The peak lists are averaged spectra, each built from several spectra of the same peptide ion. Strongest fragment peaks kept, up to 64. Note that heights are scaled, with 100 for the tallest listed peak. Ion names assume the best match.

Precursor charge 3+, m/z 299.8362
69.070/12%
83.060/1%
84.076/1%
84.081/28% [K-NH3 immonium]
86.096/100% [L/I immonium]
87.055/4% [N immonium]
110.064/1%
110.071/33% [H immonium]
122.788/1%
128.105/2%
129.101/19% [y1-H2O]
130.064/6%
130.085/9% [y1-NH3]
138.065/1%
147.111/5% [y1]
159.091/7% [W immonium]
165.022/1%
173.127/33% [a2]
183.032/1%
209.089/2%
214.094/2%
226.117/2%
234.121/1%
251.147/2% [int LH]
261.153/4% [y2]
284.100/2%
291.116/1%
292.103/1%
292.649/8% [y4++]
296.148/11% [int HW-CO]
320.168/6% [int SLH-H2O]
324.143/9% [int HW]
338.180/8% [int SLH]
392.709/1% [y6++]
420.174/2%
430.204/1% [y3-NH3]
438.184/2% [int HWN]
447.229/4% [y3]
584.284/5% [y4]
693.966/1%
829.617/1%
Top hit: ISLHWNK
Chance of being right: 99%
Could also be: none found
PTMs: none
Molecular formula: C42H64N12O10
Intensity explained: 87%
Bond coverage: 5 of 6
Protein: Zinc-alpha-2-glycoprotein (Azgp1, Q64726)
Location: 230-236
Protein's organism: Mus musculus

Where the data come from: The analysed material came from Mus musculus. Fragmentation by HCD.